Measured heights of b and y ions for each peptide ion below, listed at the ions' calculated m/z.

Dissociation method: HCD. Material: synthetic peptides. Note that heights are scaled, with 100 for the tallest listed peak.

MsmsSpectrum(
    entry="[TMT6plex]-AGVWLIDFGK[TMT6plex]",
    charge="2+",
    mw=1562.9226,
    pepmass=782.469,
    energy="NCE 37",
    mz=[301.207, 358.229, 376.276, 433.297, 457.297, 580.366, 643.377, 695.393, 756.461, 808.477, 869.545, 921.561, 984.572, 1107.640, 1131.640, 1188.661, 1206.708, 1263.730],
    intensity=[29, 46, 19, 36, 81, 100, 69, 58, 63, 46, 27, 34, 62, 39, 10, 5, 9, 14],
    label=["b1", "b2", "y1", "y2", "b3", "y3", "b4", "y4", "b5", "y5", "b6", "y6", "b7", "y7", "b8", "b9", "y8", "y9"]
)

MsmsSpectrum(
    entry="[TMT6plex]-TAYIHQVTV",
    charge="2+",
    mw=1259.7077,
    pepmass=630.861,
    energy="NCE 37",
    mz=[110.071, 219.134, 331.218, 402.255, 408.234, 472.264, 521.798, 565.318, 572.322, 583.320, 678.402, 815.461, 943.520],
    intensity=[80, 7, 4, 14, 73, 83, 9, 62, 2, 2, 100, 21, 1],
    label=["imm. H", "y2", "b1", "b2", "b5^2+", "b6^2+", "b7^2+", "b3", "b8^2+", "y5", "b4", "b5", "b6"]
)

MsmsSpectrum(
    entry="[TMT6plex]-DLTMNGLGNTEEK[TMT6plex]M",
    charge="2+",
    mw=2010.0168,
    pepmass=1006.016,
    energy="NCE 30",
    mz=[345.197, 458.281, 507.316, 559.329, 636.359, 690.369, 765.401, 804.412, 861.434, 866.449, 931.490, 974.518, 980.492, 1031.539, 1037.513, 1145.582, 1150.598, 1207.619, 1246.630, 1321.662, 1375.672, 1452.702, 1504.715, 1553.750, 1666.834],
    intensity=[67, 44, 38, 54, 26, 36, 18, 38, 31, 18, 100, 64, 15, 15, 56, 13, 18, 41, 8, 28, 10, 23, 13, 15, 8],
    label=["b1", "b2", "y2", "b3", "y3", "b4", "y4", "b5", "b6", "y5", "b13^2+", "b7", "y6", "b8", "y7", "b9", "y8", "y9", "b10", "y10", "b11", "y11", "b12", "y12", "y13"]
)

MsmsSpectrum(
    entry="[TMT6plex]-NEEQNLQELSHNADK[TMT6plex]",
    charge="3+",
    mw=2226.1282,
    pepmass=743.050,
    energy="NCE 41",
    mz=[344.213, 376.276, 407.224, 473.256, 491.303, 562.340, 602.298, 676.383, 730.357, 813.442, 844.400, 900.474, 957.484, 1013.558, 1085.542, 1142.600, 1214.585, 1327.669, 1414.701],
    intensity=[12, 50, 8, 23, 17, 34, 44, 52, 48, 18, 100, 18, 39, 5, 20, 5, 18, 5, 4],
    label=["b1", "y1", "y5^2+", "b2", "y2", "y3", "b3", "y4", "b4", "y5", "b5", "y6", "b6", "y7", "b7", "y8", "b8", "b9", "b10"]
)

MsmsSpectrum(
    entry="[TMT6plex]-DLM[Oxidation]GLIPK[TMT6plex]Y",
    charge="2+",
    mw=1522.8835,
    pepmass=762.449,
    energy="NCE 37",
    mz=[345.197, 458.281, 539.339, 605.317, 636.392, 662.338, 671.912, 749.476, 775.422, 862.560, 888.506, 919.581, 1066.617],
    intensity=[22, 14, 4, 3, 100, 5, 3, 14, 15, 3, 15, 11, 1],
    label=["b1", "b2", "y2", "b3", "y3", "b4", "b8^2+", "y4", "b5", "y5", "b6", "y6", "y7"]
)

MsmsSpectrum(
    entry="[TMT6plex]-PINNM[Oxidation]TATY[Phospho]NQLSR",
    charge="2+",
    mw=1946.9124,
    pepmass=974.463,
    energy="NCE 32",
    mz=[175.119, 262.151, 327.223, 375.235, 440.307, 503.294, 554.350, 617.337, 668.393, 815.428, 860.366, 916.476, 961.414, 987.513, 1032.451, 1088.561, 1133.499, 1331.590, 1445.633, 1508.620, 1621.704],
    intensity=[87, 49, 8, 25, 100, 19, 73, 19, 49, 24, 23, 44, 34, 25, 65, 10, 34, 12, 24, 21, 8],
    label=["y1", "y2", "b1", "y3", "b2", "y4", "b3", "y5", "b4", "b5", "y6", "b6", "y7", "b7", "y8", "b8", "y9", "b9", "b10", "y12", "y13"]
)

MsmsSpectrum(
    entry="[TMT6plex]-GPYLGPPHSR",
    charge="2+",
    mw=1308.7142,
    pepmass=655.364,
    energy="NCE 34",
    mz=[175.119, 262.151, 287.192, 384.244, 524.792, 547.308, 568.309, 593.315, 650.337, 660.392, 717.413, 763.421, 814.466, 926.484, 1023.537, 1048.578, 1135.610],
    intensity=[56, 16, 84, 5, 24, 44, 21, 31, 74, 57, 100, 20, 9, 8, 47, 10, 20],
    label=["y1", "y2", "b1", "b2", "b8^2+", "b3", "b9^2+", "y5", "y6", "b4", "b5", "y7", "b6", "y8", "y9", "b8", "b9"]
)

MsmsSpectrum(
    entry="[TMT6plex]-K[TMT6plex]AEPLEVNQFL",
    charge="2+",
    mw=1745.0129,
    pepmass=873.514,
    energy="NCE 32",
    mz=[132.102, 279.170, 407.229, 499.326, 521.272, 563.847, 587.428, 613.381, 658.465, 670.403, 734.432, 787.508, 807.966, 884.561, 959.520, 997.645, 1126.687, 1225.756, 1339.799],
    intensity=[4, 7, 2, 22, 1, 100, 10, 49, 7, 72, 62, 28, 8, 2, 1, 7, 22, 9, 7],
    label=["y1", "y2", "y3", "b5^2+", "y4", "b6^2+", "b1", "b7^2+", "b2", "b8^2+", "b9^2+", "b3", "b10^2+", "b4", "y8", "b5", "b6", "b7", "b8"]
)

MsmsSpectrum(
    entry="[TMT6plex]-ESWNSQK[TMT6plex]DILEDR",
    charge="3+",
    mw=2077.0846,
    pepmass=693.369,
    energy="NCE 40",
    mz=[175.119, 290.146, 359.213, 419.188, 446.245, 532.273, 559.324, 623.354, 632.324, 645.357, 659.861, 666.870, 717.375, 723.891, 746.367, 760.384, 773.917, 816.931, 830.459, 833.399, 860.447, 894.980, 952.494, 1117.641],
    intensity=[100, 54, 31, 7, 23, 9, 2, 2, 10, 41, 3, 3, 41, 3, 11, 8, 4, 3, 2, 3, 4, 2, 7, 1],
    label=["y1", "y2", "b1", "y3", "b2", "y4", "y7^2+", "y8^2+", "b3", "y5", "b7^2+", "y9^2+", "b8^2+", "y10^2+", "b4", "y6", "b9^2+", "y11^2+", "b10^2+", "b5", "y12^2+", "b11^2+", "b12^2+", "y7"]
)